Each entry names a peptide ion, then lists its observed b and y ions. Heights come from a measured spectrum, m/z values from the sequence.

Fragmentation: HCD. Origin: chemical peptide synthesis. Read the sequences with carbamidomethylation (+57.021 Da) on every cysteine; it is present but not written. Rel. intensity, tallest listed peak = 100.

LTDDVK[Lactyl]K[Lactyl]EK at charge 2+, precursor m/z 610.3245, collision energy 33
147.113 18 y1
215.139 41 b2
276.155 6 y2
330.166 8 b3
388.232 2 y5(2+)
445.193 8 b4
476.271 36 y3
544.261 4 b5
553.782 3 y8(2+)
676.388 58 y4
744.377 2 b6
775.456 23 y5
890.483 33 y6
1005.510 100 y7
1106.558 56 y8

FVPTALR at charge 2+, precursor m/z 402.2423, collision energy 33
175.119 19 y1
247.144 5 b2
279.174 25 y5(2+)
288.203 3 y2
359.240 23 y3
460.288 57 y4
557.341 100 y5
656.409 1 y6

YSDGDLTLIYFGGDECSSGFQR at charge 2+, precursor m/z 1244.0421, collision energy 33
175.119 19 y1
251.103 5 b2
303.178 5 y2
366.130 6 b3
507.267 9 y4
538.178 14 b5
594.299 9 y5
651.262 8 b6
681.331 5 y6
752.310 6 b7
841.362 12 y7
865.394 8 b8
970.405 41 y8
978.478 4 b9
1085.432 7 y9
1142.453 13 y10
1199.475 57 y11
1346.543 68 y12
1509.606 100 y13
1622.690 38 y14
1735.774 15 y15
1836.822 8 y16